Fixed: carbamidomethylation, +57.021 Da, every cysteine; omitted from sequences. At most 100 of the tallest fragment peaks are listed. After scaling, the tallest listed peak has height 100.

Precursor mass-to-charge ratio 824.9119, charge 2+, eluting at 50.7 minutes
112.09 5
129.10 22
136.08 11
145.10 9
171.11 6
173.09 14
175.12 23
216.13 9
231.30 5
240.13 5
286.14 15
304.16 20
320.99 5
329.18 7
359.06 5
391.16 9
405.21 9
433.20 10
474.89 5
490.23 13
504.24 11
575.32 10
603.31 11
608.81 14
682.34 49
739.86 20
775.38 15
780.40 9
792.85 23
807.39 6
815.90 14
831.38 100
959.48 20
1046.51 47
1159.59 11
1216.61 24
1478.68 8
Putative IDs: {"VADFGLSKPTAEEER": 0.99}
PTMs: none; Mass error: -0.7 ppm; Matched intensity: 76%; Observed mass: 1647.809 Da; Order not shown by the fragments: P9-E12
Peak identities: 112.09 = Imm-R-NH3, 145.10 = int TA-CO, 171.11 = b2, 173.09 = int TA, 175.12 = y1, 216.13 = int SK, 286.14 = b3, 304.16 = y2, 405.21 = a4, 433.20 = b4, 490.23 = b5, 603.31 = b6, 608.81 = b12^2, 682.34 = y12^2, 739.86 = y13^2, 775.38 = y14^2, 815.90 = precursor-H2O^2, 831.38 = y7, 959.48 = y8, 1046.51 = y9, 1159.59 = y10, 1216.61 = b12

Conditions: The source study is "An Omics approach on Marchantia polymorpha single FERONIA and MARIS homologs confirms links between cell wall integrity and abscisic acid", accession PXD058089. Taxon: Marchantia polymorpha. Recorded for this sample: run type: fraction series; material: thallus with rhizoids; pooled conditions: Tak-1, Tak-2, Mpfer-1, Mpmri-1; extract: strong cation exchange fractionation; fraction: SCX fraction 7. Proteolytic enzyme: trypsin. Fragmentation by HCD; spectra measured on Q Exactive Plus.